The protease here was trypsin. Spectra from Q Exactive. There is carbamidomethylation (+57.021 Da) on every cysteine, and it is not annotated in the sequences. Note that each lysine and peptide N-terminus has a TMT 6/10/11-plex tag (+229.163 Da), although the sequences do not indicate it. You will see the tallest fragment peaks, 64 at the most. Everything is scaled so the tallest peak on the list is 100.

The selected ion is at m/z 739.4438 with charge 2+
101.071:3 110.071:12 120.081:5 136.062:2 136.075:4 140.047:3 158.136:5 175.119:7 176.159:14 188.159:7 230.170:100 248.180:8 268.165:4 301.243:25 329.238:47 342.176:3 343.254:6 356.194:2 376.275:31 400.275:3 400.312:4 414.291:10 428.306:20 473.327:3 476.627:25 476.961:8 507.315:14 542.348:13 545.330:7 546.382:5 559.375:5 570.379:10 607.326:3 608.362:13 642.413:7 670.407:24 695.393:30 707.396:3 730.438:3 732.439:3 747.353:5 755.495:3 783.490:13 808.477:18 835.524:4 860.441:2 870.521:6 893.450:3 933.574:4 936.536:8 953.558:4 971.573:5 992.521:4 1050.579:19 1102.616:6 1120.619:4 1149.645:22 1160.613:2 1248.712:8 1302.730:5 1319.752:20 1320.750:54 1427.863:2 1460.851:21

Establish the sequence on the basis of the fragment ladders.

The precursor ion (m/z 739.4438, charge 2+) has a neutral mass of 1476.873 Da.

y series from the C-terminal end, starting value H2O + H+ (19.018):
y1 376.275: +357.257 = K(+229.16)
y2 507.315: +131.040 = M
y3 608.362: +101.047 = T
y4 695.393: +87.031 = S
y5 808.477: +113.084 = L/I
y6 936.536: +128.059 = Q
y7 1050.579: +114.043 = N
y8 1149.645: +99.066 = V
Taking the last y ion from MH+ leaves 328.24 = V with the terminal +229.16

b ions in order from the N-terminus, measured from a proton (1.007):
b1 329.238: +328.231 = V with the terminal +229.16
b2 428.306: +99.068 = V
b3 542.348: +114.042 = N
b4 670.407: +128.059 = Q
b5 783.490: +113.083 = L/I
b6 870.521: +87.031 = S
b7 971.573: +101.052 = T
b8 1102.616: +131.043 = M
Remaining mass between the last b ion and MH+ - H2O: 357.25 = K(+229.16)

For the matched peptide, VVNQLSTMK, the calculated mass is 1476.874 Da. The masses do not tell L from I, so that choice is not read from the ladders.

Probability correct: 99%
Ions assigned: 101.071 -> Imm-Q, 230.170 -> tag ion, 301.243 -> a1, 329.238 -> b1, 342.176 -> internal VNQ, 356.194 -> internal NQL, 376.275 -> y1, 400.312 -> a2, 428.306 -> b2, 507.315 -> y2, 542.348 -> b3, 608.362 -> y3, 642.413 -> a4, 670.407 -> b4, 695.393 -> y4, 730.438 -> p-H2O++, 755.495 -> a5, 783.490 -> b5, 808.477 -> y5, 870.521 -> b6, 936.536 -> y6, 953.558 -> b7-H2O, 971.573 -> b7, 1050.579 -> y7, 1102.616 -> b8, 1149.645 -> y8